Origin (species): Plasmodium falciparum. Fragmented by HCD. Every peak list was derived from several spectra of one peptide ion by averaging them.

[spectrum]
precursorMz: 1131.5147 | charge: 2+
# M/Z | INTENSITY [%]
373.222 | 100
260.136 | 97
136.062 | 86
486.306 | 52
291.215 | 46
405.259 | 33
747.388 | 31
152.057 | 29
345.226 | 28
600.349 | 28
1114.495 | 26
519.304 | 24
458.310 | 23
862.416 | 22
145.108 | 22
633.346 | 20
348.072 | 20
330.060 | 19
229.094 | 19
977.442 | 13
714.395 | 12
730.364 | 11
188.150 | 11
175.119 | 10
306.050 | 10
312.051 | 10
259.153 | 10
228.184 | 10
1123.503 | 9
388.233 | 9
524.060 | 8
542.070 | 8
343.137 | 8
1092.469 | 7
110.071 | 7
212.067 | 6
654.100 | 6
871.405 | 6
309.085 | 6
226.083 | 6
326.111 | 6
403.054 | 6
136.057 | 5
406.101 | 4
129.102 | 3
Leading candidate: (itraq4)-DIINNNDNNNDDNNNNK(itraq4) (confidence 99%)
Modified residues: an iTRAQ 4-plex tag on the N-terminus and an iTRAQ 4-plex tag on K17
Calculated monoisotopic mass: 2261.0148 Da
Share of listed intensity explained: 64%
Fragment annotation:
whole tag	145.11
int(NN)	229.09
b1	260.14
y1	291.22
int(NNN)	343.14
a2	345.23
b2	373.22
y2-17	388.23
y2	405.26
a3	458.31
b3	486.31
y3	519.30
b4	600.35
y4	633.35
b5	714.40
y5-17	730.36
y5	747.39
y6	862.42
y7	977.44